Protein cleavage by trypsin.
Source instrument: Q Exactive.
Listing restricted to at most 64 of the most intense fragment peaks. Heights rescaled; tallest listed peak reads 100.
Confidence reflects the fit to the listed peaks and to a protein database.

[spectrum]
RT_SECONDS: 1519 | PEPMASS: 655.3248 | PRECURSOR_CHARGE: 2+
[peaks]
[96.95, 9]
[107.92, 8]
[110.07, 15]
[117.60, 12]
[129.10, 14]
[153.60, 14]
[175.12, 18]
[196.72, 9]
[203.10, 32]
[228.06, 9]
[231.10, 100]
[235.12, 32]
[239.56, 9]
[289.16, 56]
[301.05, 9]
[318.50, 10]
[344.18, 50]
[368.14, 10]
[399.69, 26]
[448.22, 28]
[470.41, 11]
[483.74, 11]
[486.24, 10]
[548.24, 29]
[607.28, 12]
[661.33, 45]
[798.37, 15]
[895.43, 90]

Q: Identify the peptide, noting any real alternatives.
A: TELAPHLGSDNR, very high

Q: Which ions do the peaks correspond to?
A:
- imm(H), 110.07
- y1, 175.12
- a2, 203.10
- b2, 231.10
- int. PH, 235.12
- y2, 289.16
- b3, 344.18
- y7^2, 399.69
- y8^2, 448.22
- y9^2, 483.74
- y5, 548.24
- int. PHLGSD, 607.28
- y6, 661.33
- y7, 798.37
- y8, 895.43

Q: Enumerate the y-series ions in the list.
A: y1, y2, y5, y6, y7, y8 and y9.